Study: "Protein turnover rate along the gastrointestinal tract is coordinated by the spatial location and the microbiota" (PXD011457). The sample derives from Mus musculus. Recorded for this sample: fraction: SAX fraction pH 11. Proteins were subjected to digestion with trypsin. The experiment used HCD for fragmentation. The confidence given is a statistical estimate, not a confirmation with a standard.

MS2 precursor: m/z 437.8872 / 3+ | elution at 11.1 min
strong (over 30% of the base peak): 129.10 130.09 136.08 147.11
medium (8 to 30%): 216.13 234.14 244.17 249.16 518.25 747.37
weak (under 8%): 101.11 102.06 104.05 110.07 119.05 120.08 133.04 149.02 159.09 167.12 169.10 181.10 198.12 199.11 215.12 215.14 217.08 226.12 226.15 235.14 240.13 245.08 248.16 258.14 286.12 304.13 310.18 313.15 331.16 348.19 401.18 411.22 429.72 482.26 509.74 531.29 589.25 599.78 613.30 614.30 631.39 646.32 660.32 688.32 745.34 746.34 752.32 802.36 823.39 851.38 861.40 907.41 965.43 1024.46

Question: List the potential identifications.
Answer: LYC[+57.0215]NRGTVNSK
Probability correct: 99%

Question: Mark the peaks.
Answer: 136.08 = imm. Y | 129.10 = y1-H2O | 147.11 = y1 | 130.09 = y1-NH3 | 234.14 = y2 | 249.16 = a2 | 518.25 = y9++ | 216.13 = y2-H2O | 599.78 = y10++ | 348.19 = y3 | 331.16 = y3-NH3 | 746.34 = b6-H2O | 101.11 = imm. K | 133.04 = imm. C(cam) | 509.74 = y9-NH3++ | 258.14 = internal GTV | 429.72 = y8-NH3++ | 240.13 = internal GTV-H2O